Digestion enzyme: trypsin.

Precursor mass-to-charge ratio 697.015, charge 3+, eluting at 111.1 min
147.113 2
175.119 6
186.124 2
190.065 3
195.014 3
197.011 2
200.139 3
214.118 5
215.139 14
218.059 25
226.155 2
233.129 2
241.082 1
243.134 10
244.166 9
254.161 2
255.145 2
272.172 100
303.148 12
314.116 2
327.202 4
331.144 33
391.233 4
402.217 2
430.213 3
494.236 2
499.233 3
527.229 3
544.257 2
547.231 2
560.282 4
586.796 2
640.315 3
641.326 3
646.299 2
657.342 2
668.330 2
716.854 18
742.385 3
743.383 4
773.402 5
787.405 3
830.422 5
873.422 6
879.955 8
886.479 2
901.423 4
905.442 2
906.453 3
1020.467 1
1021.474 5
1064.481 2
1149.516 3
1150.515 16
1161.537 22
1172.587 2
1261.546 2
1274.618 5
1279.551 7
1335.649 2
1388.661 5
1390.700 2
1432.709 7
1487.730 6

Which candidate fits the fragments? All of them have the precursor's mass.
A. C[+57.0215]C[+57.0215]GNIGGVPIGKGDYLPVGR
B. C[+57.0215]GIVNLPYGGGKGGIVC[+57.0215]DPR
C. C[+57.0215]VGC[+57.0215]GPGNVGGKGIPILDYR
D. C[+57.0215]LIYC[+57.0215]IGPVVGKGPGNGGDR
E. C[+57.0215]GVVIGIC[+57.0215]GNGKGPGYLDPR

Result: B, C[+57.0215]GIVNLPYGGGKGGIVC[+57.0215]DPR.

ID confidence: 0.99
Annotation: y1 (175.119) | int GK (186.124) | a2 (190.065) | int VN (214.118) | b2 (218.059) | y2-H2O (254.161) | y2-NH3 (255.145) | y2 (272.172) | a3 (303.148) | int IVN (327.202) | b3 (331.144) | a4 (402.217) | b4 (430.213) | b5-NH3 (527.229) | b5 (544.257) | y4 (547.231) | int PYGGGK (560.282) | y12^2+ (586.796) | b6-NH3 (640.315) | y5 (646.299) | b6 (657.342) | y13^2+ (668.330) | y14^2+ (716.854) | y15^2+ (773.402) | y16^2+ (830.422) | y8 (873.422) | y17^2+ (879.955) | y12 (1172.587) | y13 (1335.649) | y14 (1432.709)
Probably co-isolated: IEEDYTSYFPK/2 at m/z 696.32, with y1 (147.113) | b2 (243.134) | y2 (244.166) | y3 (391.233) | y5 (641.326) | y7 (905.442) | y8 (1020.467) | y9 (1149.516)